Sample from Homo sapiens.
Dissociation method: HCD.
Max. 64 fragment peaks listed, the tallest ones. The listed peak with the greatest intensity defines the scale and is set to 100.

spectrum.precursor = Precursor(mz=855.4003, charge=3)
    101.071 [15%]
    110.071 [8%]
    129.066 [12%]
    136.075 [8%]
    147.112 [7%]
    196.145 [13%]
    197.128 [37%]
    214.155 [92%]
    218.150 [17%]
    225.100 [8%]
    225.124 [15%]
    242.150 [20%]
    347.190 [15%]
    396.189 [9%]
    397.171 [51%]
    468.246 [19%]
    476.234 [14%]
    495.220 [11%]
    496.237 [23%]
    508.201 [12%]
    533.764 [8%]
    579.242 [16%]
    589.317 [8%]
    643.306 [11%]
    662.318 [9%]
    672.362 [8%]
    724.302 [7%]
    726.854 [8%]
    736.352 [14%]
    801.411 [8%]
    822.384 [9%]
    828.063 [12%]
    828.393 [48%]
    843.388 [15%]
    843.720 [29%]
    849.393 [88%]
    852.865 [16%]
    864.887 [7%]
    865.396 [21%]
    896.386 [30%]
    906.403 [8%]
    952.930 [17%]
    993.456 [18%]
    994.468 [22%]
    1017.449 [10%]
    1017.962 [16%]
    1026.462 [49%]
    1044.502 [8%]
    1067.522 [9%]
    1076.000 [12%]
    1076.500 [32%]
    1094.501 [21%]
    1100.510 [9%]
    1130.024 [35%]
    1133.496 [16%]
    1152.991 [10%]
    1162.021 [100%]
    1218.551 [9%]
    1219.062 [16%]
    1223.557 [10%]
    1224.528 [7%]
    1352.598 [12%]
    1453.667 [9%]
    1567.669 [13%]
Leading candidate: QIGDVFISHSQEETQEM(+15.99)LEEAK, probability 0.99
Modified residues: oxidation on M17 | Elemental formula: C108H170N28O42S | Error: +1.7 ppm | Bonds covered: 20 of 21 | Protein match: Prefoldin subunit 4 (PFDN4, Q9NQP4) | Location: 70-91 | Order taken from the database: S10-Q11
Interpreted peaks: 101.071 a1, 110.071 Imm-H, 147.112 y1, 214.155 a2, 218.150 y2, 225.124 b2-17, 242.150 b2, 347.190 y3, 396.189 b4-18, 397.171 b4-17, 476.234 y4, 496.237 b5-17, 533.764 b10-18^2, 589.317 y5, 643.306 b6-17, 662.318 b12-18^2, 736.352 y6, 849.393 p-18^3, 852.865 y14^2, 865.396 y7, 896.386 y15^2, 906.403 b16-17^2, 952.930 y16^2, 993.456 y8, 994.468 y17-64^2, 1017.449 y17-18^2, 1017.962 y17-17^2, 1026.462 y17^2, 1067.522 b10-17, 1076.000 y18^2, 1076.500 y9-18, 1094.501 y9, 1100.510 b19-18^2, 1130.024 y20-64^2, 1133.496 y19^2, 1162.021 y20^2, 1218.551 y21^2, 1219.062 y21^2 isotope, 1223.557 y10, 1352.598 y11, 1453.667 b13-17, 1567.669 y13